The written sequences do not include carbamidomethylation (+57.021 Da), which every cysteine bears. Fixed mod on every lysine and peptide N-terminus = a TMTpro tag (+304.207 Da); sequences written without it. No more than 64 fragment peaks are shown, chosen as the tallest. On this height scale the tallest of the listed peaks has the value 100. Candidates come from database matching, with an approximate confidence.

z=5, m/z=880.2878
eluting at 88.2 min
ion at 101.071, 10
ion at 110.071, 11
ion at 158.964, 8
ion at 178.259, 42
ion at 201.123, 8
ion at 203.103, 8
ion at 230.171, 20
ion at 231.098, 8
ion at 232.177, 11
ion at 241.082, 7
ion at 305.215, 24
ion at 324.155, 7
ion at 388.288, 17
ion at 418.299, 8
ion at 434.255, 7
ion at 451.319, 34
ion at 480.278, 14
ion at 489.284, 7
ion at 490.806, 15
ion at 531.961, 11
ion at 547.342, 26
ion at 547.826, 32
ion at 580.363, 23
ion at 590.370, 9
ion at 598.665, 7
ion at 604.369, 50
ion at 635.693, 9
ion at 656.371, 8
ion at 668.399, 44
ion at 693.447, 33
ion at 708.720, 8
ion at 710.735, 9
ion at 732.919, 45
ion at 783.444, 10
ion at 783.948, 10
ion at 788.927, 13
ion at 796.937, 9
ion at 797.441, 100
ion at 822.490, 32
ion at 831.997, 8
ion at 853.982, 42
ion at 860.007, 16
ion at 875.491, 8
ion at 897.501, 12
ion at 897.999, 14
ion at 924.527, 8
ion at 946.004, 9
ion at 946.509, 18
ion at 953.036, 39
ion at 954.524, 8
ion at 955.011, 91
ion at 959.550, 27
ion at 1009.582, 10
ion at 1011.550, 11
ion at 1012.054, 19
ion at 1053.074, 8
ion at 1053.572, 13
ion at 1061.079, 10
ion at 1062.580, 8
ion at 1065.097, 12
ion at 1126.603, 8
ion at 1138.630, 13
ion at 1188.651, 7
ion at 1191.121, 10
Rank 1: ENKNLQEEISDLTEQLGEGGKNVHELEK
How sure: firm, 99%
PTMs: only the fixed ones
Formula: C165[13C]28H318N42[15N]8O64
Calculated monoisotopic mass: 4396.3868 Da
Matched intensity: 75%
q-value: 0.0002
Protein: Myosin-6 (Myh6, Q02566)
Species: Mus musculus
Observed mass: 4396.403 Da
Order taken from the database: N2-K3, T13-E14, G19-V23
Fragment annotation: imm(Q) = 101.071, imm(H) = 110.071, internal IS = 201.123, internal TE-28 = 203.103, internal TE = 231.098, tag ion = 305.215, b1 = 434.255, y1 = 451.319, y5^2 = 480.278, b3^2 = 490.806, b4^2 = 547.826, y2 = 580.363, b5^2 = 604.369, y12^3 = 635.693, b6^2 = 668.399, y3 = 693.447, b7^2 = 732.919, b8-17^2 = 788.927, b8^2 = 797.441, y4 = 822.490, b9^2 = 853.982, y10^2 = 860.007, b10^2 = 897.501, b10^2+i = 897.999, y11^2 = 924.527, b11-18^2 = 946.004, b11-18^2+i = 946.509, y12^2 = 953.036, b11^2 = 955.011, y5 = 959.550, y13^2 = 1009.582, b12^2 = 1011.550, b12^2+i = 1012.054, b13-18^2 = 1053.074, b13-17^2 = 1053.572, y14-17^2 = 1065.097, b14^2 = 1126.603, y16^2 = 1188.651

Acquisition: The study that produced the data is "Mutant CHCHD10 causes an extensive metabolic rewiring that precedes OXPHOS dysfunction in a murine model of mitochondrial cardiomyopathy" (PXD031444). Sample: Mus musculus. Recorded for this sample: material: heart. The proteins underwent trypsin digestion. The spectra come from Orbitrap Fusion Lumos, and fragmentation was by HCD.